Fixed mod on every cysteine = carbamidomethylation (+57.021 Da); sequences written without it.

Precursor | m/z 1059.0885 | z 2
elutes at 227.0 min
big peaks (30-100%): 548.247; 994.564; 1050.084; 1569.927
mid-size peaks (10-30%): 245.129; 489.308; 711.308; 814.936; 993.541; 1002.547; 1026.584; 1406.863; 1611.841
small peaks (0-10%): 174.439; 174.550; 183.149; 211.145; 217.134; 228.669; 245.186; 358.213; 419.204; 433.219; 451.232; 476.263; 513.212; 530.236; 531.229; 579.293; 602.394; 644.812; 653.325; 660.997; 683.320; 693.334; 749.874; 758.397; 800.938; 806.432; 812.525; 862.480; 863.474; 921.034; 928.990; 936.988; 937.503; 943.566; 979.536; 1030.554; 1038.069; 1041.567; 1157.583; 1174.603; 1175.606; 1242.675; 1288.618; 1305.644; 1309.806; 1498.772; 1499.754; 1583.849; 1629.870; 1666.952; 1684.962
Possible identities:
- EFRDYPPLRMPIIPFLL: 0.99
Precursor mass error: +3.8 ppm; Explained intensity: 83%; Cleavages seen: 12 of 16
Fragment annotation: [(245.186, "y2"), (489.308, "y4"), (602.394, "y5"), (812.525, "y7"), (943.566, "y8"), (1309.806, "y11"), (1406.863, "y12"), (1569.927, "y13"), (1684.962, "y14"), (921.034, "y15++"), (994.564, "y16++"), (433.219, "b3"), (548.247, "b4"), (711.308, "b5"), (1174.603, "b9"), (1305.644, "b10"), (653.325, "b10++"), (758.397, "b12++"), (814.936, "b13++"), (936.988, "b15++"), (993.541, "b16++"), (1666.952, "y14-H2O"), (530.236, "b4-H2O"), (1157.583, "b9-NH3"), (579.293, "b9-NH3++"), (1288.618, "b10-NH3"), (644.812, "b10-NH3++"), (693.334, "b11-NH3++"), (749.874, "b12-NH3++"), (1611.841, "b13-NH3"), (806.432, "b13-NH3++"), (683.320, "a5"), (1050.084, "parent-H2O++"), (183.149, "int(PL-CO)"), (211.145, "int(PL)"), (217.134, "int(PF-CO)"), (245.129, "int(PF)"), (358.213, "int(IPF)"), (419.204, "int(FRD)"), (1175.606, "b9 isotope")]

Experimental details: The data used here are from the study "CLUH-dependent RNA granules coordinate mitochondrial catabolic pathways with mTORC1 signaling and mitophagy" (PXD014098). Origin (species): Mus musculus. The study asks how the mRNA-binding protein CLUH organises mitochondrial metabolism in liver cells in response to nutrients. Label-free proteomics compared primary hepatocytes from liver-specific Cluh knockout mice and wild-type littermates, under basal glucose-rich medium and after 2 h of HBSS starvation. Conditions of this sample: material: primary hepatocytes; genotype: liver-specific Cluh knockout. Enzyme: trypsin. Instrument and fragmentation method: Q Exactive, HCD.